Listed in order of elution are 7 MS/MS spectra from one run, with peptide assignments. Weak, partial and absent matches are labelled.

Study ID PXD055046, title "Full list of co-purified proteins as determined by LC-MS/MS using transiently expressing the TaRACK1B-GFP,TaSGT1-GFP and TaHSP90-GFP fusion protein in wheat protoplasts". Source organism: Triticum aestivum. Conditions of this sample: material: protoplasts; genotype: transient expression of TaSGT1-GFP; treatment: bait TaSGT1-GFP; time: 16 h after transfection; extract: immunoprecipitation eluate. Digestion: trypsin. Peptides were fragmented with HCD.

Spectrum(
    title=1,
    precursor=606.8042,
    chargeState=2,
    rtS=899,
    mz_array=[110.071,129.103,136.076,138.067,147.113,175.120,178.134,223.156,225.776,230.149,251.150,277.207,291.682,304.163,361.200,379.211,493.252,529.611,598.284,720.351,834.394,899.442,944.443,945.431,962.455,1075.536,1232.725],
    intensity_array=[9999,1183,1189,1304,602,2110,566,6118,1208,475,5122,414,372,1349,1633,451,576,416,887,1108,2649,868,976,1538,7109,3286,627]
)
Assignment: HLQNLSSEER
Assignment confidence: 95%
Fragment annotation: y1 at 175.120 | y2 at 304.163 | y6 at 720.351 | y7 at 834.394 | y8 at 962.455 | y9 at 1075.536 | b2 at 251.150 | b3 at 379.211 | b4 at 493.252 | y8-H2O at 944.443 | y8-NH3 at 945.431 | b3-H2O at 361.200 | a2 at 223.156 | precursor-NH3^2+ at 598.284 | imm H at 110.071

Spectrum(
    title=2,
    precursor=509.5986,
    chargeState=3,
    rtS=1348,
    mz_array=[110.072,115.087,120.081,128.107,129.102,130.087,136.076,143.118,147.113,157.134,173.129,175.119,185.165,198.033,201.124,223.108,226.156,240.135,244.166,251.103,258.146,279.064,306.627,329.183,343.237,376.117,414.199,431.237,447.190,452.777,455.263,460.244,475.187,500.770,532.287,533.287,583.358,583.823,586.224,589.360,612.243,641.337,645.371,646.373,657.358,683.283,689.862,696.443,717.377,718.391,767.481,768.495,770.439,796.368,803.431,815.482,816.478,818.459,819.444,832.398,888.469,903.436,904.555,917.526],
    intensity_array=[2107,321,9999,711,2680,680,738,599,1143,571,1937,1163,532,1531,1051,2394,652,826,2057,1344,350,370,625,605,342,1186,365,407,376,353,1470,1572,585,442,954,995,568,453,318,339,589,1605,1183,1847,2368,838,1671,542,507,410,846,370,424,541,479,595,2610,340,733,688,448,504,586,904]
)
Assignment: none found

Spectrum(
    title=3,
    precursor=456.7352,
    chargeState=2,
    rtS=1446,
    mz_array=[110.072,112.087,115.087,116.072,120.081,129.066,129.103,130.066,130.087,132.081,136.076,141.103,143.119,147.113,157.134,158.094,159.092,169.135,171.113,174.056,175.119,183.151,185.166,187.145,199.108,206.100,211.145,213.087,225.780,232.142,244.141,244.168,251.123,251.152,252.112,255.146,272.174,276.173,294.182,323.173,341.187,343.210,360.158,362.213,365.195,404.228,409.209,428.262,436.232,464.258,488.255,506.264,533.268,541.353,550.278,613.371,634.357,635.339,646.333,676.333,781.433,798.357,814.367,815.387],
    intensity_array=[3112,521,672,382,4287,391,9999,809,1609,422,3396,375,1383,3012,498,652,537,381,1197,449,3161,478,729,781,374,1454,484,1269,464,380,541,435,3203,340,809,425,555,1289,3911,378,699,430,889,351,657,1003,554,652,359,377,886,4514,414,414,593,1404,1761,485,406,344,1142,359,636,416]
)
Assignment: MFKPDFK
Assignment confidence: 98%
Fragment annotation: y1 at 147.113 | y2 at 294.182 | y3 at 409.209 | y4 at 506.264 | y5 at 634.357 | y6 at 781.433 | y1-H2O at 129.103 | y1-NH3 at 130.087 | y2-H2O at 276.173 | y4-H2O at 488.255 | a2 at 251.123 | int. PDF at 360.158 | imm F at 120.081

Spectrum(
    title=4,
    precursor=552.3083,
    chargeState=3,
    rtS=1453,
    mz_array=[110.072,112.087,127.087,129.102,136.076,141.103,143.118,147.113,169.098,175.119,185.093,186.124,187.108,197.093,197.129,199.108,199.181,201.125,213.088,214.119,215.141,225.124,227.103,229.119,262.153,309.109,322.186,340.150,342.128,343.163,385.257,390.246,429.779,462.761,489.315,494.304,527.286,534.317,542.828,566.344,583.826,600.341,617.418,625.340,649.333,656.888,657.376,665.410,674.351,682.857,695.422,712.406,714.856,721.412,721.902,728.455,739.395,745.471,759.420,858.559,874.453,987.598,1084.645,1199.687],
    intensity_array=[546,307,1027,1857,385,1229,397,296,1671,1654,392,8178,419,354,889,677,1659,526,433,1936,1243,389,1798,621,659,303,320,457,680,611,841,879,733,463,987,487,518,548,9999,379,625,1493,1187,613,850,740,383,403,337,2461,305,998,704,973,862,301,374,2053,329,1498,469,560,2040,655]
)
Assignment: not identified

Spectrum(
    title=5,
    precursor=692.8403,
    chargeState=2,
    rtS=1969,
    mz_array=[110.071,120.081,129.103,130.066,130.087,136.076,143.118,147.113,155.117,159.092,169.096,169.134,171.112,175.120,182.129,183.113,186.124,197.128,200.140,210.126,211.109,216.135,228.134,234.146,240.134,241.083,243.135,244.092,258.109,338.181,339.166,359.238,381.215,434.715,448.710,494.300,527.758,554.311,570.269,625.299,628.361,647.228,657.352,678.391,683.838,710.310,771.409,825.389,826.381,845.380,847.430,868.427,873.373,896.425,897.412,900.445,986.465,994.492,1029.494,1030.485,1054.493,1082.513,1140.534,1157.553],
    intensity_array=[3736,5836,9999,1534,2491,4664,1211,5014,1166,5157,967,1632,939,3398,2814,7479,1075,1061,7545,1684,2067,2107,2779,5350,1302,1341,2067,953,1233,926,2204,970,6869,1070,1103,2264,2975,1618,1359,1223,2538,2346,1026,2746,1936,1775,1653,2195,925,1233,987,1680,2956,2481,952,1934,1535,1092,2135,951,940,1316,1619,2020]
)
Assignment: unassigned

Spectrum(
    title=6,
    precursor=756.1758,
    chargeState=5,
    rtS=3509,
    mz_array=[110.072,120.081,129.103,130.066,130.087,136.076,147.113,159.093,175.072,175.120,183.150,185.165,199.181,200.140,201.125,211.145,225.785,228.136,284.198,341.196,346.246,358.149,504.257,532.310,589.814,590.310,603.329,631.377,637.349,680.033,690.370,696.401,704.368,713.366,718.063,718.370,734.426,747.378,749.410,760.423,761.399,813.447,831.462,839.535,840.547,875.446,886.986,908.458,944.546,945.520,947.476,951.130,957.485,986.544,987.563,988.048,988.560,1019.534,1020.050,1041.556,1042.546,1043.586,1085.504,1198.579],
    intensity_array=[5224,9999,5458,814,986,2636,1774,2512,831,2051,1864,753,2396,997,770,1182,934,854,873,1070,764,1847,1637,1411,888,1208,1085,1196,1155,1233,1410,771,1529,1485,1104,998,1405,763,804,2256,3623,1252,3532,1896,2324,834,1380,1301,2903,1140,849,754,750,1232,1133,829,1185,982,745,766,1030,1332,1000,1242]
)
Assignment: DSDFEHLQIIKNEDLEELRELGSGTFGTVYHGK
Assignment confidence: 90%
Fragment annotation: y1 at 147.113 | y3 at 341.196 | y4 at 504.257 | y5 at 603.329 | y6 at 704.368 | y7 at 761.399 | y8 at 908.458 | b9 at 1085.504 | b10 at 1198.579 | b22^3+ at 875.446 | y1-H2O at 129.103 | y1-NH3 at 130.087 | a2 at 175.072 | imm H at 110.072 | imm F at 120.081 | imm Y at 136.076

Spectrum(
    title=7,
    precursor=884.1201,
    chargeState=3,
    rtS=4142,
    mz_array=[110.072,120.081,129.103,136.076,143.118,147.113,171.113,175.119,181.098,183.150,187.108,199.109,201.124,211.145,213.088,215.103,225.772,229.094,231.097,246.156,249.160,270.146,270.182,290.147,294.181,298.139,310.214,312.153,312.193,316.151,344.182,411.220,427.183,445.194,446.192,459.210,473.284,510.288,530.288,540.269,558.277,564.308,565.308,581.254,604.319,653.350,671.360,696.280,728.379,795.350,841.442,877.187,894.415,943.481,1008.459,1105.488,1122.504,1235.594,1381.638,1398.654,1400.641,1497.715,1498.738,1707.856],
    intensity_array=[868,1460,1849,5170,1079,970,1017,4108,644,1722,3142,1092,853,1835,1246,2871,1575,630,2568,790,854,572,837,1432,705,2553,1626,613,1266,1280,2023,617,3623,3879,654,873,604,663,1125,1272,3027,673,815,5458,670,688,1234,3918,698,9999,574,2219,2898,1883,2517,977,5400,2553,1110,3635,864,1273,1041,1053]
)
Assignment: unassigned